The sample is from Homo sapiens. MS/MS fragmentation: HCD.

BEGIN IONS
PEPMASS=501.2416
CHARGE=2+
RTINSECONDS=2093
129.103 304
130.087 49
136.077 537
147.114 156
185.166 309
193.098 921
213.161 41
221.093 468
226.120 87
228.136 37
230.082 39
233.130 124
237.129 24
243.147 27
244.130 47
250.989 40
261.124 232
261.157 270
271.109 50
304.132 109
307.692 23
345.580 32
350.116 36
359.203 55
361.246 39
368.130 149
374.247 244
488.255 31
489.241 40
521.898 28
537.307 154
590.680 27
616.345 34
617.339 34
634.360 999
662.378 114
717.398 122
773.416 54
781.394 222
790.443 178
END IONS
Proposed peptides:
  GYM[+15.9949]PYLNK (confident)
Elemental formula: C46H68N10O13S
Error: -0.2 ppm
Intensity explained: 81%
Cleavages seen: 6 of 7
From protein: Differentially expressed in FDCP 6 homolog (DEF6, Q9H4E7)
Order not shown by the fragments: G1-Y2
Peak annotations:
- 129.103: y1-H2O+
- 130.087: y1-NH3+
- 136.077: Imm-Y
- 147.114: y1+
- 193.098: a2+
- 221.093: b2+
- 228.136: internal LN
- 233.130: internal PY-CO
- 243.147: y2-H2O+
- 244.130: y2-NH3+
- 261.124: internal PY
- 261.157: y2+
- 304.132: b3-CH4SO+
- 350.116: b3-H2O+
- 368.130: b3+
- 374.247: y3+
- 488.255: internal PYLN
- 537.307: y4+
- 617.339: y5-NH3+
- 634.360: y5+
- 717.398: y6-CH4SO+
- 781.394: y6+